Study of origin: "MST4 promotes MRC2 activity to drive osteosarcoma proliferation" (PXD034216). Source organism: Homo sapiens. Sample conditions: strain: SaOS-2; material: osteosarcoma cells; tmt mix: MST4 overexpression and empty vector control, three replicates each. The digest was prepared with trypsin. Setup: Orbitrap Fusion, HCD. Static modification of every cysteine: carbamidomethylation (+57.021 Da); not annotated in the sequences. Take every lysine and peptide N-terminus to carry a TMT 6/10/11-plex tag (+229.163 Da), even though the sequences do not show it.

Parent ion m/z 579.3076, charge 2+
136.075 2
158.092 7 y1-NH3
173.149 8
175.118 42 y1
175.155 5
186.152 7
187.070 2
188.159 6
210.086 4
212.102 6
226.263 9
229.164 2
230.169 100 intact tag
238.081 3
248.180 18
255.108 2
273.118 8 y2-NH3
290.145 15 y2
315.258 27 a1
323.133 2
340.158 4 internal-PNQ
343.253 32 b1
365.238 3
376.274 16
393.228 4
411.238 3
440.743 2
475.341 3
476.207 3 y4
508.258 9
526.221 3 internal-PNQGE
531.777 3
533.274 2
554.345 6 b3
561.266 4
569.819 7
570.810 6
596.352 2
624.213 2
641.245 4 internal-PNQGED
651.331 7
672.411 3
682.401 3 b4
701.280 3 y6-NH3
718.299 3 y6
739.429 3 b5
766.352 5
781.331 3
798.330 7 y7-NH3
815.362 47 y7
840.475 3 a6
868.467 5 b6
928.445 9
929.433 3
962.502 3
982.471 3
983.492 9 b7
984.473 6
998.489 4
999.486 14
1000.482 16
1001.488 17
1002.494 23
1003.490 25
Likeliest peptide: LPNQGEDR
How sure: confident, 99%
Modifications: only the fixed ones
Precursor mass error: -2.8 ppm
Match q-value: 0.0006
Species: Homo sapiens
Observed mass: 1156.601 Da